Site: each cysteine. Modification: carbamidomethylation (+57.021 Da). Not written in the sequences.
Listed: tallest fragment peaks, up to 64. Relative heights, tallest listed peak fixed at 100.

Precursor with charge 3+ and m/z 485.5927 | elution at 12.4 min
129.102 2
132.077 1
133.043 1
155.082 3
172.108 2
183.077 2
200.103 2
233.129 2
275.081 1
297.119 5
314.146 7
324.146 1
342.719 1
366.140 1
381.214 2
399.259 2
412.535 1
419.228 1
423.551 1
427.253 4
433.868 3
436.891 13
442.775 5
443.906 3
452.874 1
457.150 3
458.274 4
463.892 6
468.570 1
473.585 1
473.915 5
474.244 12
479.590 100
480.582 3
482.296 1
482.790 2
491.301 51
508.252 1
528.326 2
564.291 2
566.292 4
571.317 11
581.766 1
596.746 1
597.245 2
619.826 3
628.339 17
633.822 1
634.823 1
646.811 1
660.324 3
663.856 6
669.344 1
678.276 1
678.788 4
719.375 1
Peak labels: y4 (528.326), y5++ +R (342.719), y6++ +L (399.259), y7++ +S (442.775), y8++ +P (491.301), y9++ +C (571.317), y9+++ (381.214), y10++ +N (628.339), y10+++ (419.228), y11++ +A (663.856), b2 +QA (200.103), b3 +N (314.146), y1-H2O (129.102), y8-H2O++ (482.296), y8-NH3++ (482.790), y10-NH3++ (619.826), b2-NH3 (183.077), b3-NH3 (297.119), b4-NH3 (457.150), a2 (172.108), precursor-H2O+++ (479.590), internal NC (275.081), immonium C(cam) (133.043)
Interpretation: QANCPSLRPQRK
Estimated confidence: almost certain
Modified residues: only the fixed ones
Mass error: -0.6 ppm
Bonds covered: 8 of 11

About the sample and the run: The sample: run type: standard. Fragmentation used: HCD. Source: synthetic peptides.